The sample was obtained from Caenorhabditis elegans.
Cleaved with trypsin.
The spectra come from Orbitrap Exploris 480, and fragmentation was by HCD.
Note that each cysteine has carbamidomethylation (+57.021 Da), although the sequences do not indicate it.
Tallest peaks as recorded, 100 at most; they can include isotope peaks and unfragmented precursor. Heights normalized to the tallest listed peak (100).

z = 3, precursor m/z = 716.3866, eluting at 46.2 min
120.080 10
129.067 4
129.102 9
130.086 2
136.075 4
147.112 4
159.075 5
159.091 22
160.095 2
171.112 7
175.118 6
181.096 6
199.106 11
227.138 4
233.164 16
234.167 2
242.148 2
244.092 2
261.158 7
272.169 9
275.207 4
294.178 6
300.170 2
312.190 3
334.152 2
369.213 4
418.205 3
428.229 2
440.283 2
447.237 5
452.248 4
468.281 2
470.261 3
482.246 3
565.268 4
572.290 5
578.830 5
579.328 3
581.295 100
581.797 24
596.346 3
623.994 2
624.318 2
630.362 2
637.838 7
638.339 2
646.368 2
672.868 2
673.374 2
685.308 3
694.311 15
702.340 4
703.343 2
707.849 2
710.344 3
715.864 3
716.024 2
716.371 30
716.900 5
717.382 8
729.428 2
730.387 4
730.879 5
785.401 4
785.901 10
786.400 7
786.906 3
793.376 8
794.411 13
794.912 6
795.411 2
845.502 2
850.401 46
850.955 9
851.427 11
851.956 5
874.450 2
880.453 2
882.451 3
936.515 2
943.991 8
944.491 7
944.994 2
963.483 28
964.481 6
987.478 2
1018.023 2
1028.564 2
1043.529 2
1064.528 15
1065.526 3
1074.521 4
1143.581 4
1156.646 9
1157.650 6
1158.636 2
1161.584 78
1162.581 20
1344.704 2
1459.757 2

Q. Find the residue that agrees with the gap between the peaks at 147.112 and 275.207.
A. That is a gap of 128.095, so it matches lysine (K) (residue mass 128.095).

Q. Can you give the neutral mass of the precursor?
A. Evaluating 3 × (m/z − 1.00728) gives 2146.138 Da.

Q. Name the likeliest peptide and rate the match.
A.
* LFWIQDSTPDVDKDLVKK, 99%

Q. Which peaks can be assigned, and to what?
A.
m/z 120.080: immonium F
m/z 129.102: y1-H2O
m/z 130.086: y1-NH3
m/z 147.112: y1
m/z 159.091: immonium W
m/z 160.095: immonium W iso1
m/z 233.164: a2
m/z 234.167: a2 iso1
m/z 261.158: b2
m/z 275.207: y2
m/z 428.229: WIQ internal
m/z 447.237: b3
m/z 578.830: y10²⁺
m/z 579.328: y10²⁺ iso1
m/z 672.868: y12²⁺
m/z 673.374: y12²⁺ iso1
m/z 730.387: y13²⁺
m/z 785.401: b6-H2O
m/z 785.901: y14-NH3²⁺
m/z 786.400: y14-NH3²⁺ iso1
m/z 786.906: y14-NH3²⁺ iso2
m/z 794.411: y14²⁺
m/z 794.912: y14²⁺ iso1
m/z 795.411: y14²⁺ iso2
m/z 845.502: y7
m/z 850.955: y15²⁺
m/z 943.991: y16²⁺
m/z 944.491: y16²⁺ iso1
m/z 944.994: y16²⁺ iso2
m/z 1156.646: y10
m/z 1157.650: y10 iso1
m/z 1459.757: y13

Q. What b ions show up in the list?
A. b2 and b3.

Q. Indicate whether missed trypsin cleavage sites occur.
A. Yes; the enzyme missed 2, after K13 and K17.